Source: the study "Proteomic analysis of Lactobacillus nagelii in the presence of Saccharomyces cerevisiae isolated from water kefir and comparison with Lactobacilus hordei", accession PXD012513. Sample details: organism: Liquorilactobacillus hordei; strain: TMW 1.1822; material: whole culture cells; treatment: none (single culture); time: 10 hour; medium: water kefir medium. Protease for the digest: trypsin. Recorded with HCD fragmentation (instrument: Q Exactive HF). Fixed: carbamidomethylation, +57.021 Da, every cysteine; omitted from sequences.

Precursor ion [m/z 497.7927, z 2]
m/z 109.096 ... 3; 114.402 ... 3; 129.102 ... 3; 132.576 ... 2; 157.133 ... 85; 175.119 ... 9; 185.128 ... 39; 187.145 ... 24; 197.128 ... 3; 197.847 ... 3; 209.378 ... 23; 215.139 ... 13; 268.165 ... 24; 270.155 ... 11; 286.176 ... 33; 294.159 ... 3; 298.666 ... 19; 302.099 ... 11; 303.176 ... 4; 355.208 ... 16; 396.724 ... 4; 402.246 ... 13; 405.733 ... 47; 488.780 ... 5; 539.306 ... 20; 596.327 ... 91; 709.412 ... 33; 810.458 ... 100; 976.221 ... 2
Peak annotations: 157.133 -> a2; 175.119 -> y1; 185.128 -> b2; 187.145 -> internal IT-28; 197.128 -> internal IT-18; 215.139 -> internal IT; 268.165 -> b3-18; 270.155 -> y4^2; 286.176 -> b3; 298.666 -> y5^2; 303.176 -> y2; 355.208 -> y6^2; 396.724 -> y7-18^2; 402.246 -> y3; 405.733 -> y7^2; 539.306 -> y4; 596.327 -> y5; 709.412 -> y6; 810.458 -> y7
Interpretation: AITLGHVQR (prob. 99%)
PTMs: none; Elemental formula: C43H75N15O12; Theoretical neutral mass: 993.5720 Da; Bond coverage: 7 of 8; Neutral mass: 993.571 Da; Order not shown by the fragments: A1-I2